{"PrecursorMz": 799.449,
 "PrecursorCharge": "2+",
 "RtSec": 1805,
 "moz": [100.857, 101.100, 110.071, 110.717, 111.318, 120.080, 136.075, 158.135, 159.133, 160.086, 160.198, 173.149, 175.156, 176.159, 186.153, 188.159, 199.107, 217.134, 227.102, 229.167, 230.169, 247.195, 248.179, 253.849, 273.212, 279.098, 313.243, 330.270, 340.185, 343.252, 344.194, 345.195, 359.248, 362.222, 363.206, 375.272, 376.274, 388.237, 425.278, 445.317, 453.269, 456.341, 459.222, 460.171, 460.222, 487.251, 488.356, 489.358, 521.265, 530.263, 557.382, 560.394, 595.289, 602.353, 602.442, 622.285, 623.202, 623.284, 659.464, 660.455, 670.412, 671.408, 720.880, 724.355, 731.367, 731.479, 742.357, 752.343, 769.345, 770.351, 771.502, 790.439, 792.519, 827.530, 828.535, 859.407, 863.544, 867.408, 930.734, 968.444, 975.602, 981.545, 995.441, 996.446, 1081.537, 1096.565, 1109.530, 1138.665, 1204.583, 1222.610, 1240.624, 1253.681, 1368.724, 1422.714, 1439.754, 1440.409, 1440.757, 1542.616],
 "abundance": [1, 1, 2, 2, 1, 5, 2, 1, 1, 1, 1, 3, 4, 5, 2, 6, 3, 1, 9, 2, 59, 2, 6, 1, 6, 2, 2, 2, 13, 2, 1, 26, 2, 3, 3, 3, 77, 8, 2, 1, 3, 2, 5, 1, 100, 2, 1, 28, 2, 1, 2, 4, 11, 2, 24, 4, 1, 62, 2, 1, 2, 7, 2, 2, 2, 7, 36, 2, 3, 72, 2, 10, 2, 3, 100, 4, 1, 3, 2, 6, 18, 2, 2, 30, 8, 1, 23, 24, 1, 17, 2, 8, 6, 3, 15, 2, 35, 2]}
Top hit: [+229.1629]-DDYFPELIK[+229.1629], 99%
Modifications: a TMT 6/10/11-plex tag on the N-terminus and a TMT 6/10/11-plex tag on K9
Explained intensity: 79%
Bond coverage: 8 of 8
Fragment ions:
y1	376.274
y2	489.358
y3	602.442
y4	731.479
y5	828.535
y6	975.602
y7	1138.665
y8	1253.681
b1	345.195
b2	460.222
b3	623.284
b4	770.351
b5	867.408
b6	996.446
b7	1109.530
b8	1222.610
y1-NH3	359.248
b4-H2O	752.343
a3	595.289
a4	742.357
a6	968.444
a7	1081.537
precursor-H2O 2+	790.439
int(PE-CO)	199.107
int(PE)	227.102
int(DY)	279.098
int(PEL)	340.185
int(PELI)	453.269
int(FPEL)	487.251
Imm-F	120.080
Imm-Y	136.075
tag ion	230.169

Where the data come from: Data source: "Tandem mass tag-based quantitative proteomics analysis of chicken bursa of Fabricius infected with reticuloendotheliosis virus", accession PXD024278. Sample origin: Gallus gallus. The sample: strain: specific-pathogen-free chicken; material: bursa of Fabricius; fraction: 8. Digestion protease: trypsin. The spectra come from Q Exactive Plus, and fragmentation was by HCD.